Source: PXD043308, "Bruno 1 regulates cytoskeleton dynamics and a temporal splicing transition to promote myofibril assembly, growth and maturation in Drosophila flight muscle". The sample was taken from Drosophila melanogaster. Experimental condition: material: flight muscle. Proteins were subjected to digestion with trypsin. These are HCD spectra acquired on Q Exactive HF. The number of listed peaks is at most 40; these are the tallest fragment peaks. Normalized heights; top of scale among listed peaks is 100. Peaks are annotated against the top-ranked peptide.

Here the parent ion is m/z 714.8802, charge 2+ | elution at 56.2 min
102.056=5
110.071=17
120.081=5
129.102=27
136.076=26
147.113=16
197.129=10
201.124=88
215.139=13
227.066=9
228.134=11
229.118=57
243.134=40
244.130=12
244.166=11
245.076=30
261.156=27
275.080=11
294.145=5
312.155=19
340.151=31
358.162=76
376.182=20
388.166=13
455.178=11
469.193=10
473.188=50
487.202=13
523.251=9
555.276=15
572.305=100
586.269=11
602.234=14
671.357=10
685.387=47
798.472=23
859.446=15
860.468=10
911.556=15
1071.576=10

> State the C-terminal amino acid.
Lysine, K.

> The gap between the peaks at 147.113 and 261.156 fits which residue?
gap=114.043; residue=asparagine (N); residue mass=114.043

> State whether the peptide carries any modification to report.
Yes. On the peptide: carbamidomethylation on C5.

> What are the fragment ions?
y1 +K at 147.113, y2 +N at 261.156, y3 +D at 376.182, y5 +PV at 572.305, y6 +L at 685.387, y7 +I at 798.472, y8 +L at 911.556, y9 +C(cam) at 1071.576, y12 2+ +GVN at 671.357, b3 +SGV at 244.130, y1-H2O at 129.102, y5-NH3 at 555.276, int PVD at 312.155, int NC(cam)L at 388.166

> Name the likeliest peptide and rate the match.
SGVNC(cam)LILPVDNK [firm]

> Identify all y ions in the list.
y1, y2, y3, y5, y6, y7, y8, y9 and y12.

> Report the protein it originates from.
Lon protease homolog, mitochondrial (Lon, Q7KUT2), residues 948 to 960.

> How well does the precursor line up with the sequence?
The calculated value is m/z 714.8794, and the resulting error is +1.1 ppm.

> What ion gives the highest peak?
The peak at m/z 572.305 belongs to y5, i.e. the last 5 residues (PVDNK), charge 1+.